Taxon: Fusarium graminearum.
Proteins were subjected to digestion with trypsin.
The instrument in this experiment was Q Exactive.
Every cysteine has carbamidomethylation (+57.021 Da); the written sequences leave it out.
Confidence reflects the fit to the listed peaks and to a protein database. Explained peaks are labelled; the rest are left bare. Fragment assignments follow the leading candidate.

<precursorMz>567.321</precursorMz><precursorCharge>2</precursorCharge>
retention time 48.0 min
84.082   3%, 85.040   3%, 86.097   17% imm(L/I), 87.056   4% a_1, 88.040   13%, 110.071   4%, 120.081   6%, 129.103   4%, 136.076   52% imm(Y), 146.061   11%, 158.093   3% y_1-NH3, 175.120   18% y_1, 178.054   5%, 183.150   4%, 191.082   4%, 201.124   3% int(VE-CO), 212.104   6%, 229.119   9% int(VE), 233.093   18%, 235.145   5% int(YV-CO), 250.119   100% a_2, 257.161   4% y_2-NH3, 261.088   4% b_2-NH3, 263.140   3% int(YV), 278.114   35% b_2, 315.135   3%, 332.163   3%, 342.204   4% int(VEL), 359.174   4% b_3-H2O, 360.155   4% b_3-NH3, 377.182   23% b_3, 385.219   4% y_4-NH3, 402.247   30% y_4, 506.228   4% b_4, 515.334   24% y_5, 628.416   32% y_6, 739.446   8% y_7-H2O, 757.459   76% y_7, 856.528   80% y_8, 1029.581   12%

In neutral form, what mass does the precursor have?
1132.627 Da. Working: subtract the proton mass 1.00728 from the m/z, then multiply by 2.

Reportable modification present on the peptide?
None.

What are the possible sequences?
  NYVELLGAVR (confidence 99%)

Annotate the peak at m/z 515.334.
It is y_5 at m/z 515.334: the last 5 residues (LGAVR), charge 1+.

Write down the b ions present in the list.
b2, b3 and b4.